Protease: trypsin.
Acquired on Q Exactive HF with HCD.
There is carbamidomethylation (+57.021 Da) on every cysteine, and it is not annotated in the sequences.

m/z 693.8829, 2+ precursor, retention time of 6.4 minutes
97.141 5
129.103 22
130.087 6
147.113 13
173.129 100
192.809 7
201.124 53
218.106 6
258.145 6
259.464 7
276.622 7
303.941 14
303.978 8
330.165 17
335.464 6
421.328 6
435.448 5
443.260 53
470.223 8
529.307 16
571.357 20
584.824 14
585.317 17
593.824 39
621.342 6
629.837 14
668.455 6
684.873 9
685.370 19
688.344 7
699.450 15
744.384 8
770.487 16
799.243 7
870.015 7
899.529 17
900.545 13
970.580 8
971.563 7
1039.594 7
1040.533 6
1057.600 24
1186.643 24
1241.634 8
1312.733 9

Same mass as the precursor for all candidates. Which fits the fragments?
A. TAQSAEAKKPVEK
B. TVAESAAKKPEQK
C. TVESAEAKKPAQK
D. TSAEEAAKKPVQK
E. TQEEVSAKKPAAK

Answer: C

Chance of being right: 99%
Peak annotations: y1 147.113 | y4 443.260 | y5 571.357 | y6 699.450 | y7 770.487 | y8 899.529 | y10 1057.600 | y10++ 529.307 | y11 1186.643 | y11++ 593.824 | b2 201.124 | b3 330.165 | y1-H2O 129.103 | y1-NH3 130.087 | y2-NH3 258.145 | y10-H2O 1039.594 | y11-H2O++ 584.824 | y11-NH3++ 585.317 | b5-H2O 470.223 | a2 173.129 | prec-H2O++ 684.873 | prec-NH3++ 685.370